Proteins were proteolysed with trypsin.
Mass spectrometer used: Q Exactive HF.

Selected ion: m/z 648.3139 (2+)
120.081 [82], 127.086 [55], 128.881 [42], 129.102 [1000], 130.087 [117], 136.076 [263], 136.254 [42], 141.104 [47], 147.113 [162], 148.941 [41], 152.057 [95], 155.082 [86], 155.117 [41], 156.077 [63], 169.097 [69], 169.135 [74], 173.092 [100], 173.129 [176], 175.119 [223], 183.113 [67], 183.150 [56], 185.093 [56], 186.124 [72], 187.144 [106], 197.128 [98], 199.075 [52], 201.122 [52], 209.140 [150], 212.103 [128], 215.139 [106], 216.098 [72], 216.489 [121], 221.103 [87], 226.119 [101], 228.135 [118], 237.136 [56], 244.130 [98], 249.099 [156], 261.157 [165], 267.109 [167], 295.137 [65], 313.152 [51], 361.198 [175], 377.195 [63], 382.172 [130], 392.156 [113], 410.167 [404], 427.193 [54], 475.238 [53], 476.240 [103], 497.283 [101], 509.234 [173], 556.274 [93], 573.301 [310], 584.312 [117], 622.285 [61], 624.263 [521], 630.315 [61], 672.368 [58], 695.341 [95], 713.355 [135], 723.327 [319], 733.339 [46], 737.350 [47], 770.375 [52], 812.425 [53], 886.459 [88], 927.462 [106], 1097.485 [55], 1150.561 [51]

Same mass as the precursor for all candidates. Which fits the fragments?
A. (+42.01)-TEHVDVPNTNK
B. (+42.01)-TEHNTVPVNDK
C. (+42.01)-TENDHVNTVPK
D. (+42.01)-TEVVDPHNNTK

A, which is (+42.01)-TEHVDVPNTNK. Matched b and y ions per candidate: 10 for A, 3 for B, 1 for C and 2 for D.

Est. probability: 99%
Ion assignments: 147.113 (y1), 261.157 (y2), 476.240 (y4), 573.301 (y5), 672.368 (y6), 886.459 (y8), 410.167 (b3), 509.234 (b4), 624.263 (b5), 723.327 (b6), 129.102 (y1-H2O), 130.087 (y1-NH3), 244.130 (y2-NH3), 556.274 (y5-NH3), 770.375 (y7-NH3), 392.156 (b3-H2O), 382.172 (a3), 695.341 (a6), 313.152 (int. PNT), 427.193 (int. PNTN)